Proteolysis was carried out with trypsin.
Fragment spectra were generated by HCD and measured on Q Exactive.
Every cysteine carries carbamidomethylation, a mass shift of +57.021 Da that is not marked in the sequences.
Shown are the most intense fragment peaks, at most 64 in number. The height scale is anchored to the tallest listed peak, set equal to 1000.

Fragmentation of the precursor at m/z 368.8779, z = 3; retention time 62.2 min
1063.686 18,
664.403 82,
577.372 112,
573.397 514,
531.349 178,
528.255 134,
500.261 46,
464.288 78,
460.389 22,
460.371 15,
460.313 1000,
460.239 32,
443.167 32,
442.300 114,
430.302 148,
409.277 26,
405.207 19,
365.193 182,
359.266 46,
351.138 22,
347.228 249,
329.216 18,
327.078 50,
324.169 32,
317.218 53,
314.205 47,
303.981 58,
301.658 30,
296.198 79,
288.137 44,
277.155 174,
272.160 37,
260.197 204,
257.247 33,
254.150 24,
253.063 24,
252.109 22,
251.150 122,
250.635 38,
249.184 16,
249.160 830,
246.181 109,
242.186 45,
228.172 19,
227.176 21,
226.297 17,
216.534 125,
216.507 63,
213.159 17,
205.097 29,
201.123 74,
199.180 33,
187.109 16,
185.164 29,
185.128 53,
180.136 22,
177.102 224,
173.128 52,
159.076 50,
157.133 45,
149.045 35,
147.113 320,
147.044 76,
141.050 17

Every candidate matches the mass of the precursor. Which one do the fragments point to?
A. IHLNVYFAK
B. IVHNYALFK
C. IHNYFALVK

C

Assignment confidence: secure
Marked peaks: 147.113 is y1+; 180.136 is y3++; 228.172 is y2-H2O+; 246.181 is y2+; 251.150 is b2+; 359.266 is y3+; 365.193 is b3+; 430.302 is y4+; 500.261 is a4+; 528.255 is b4+; 577.372 is y5+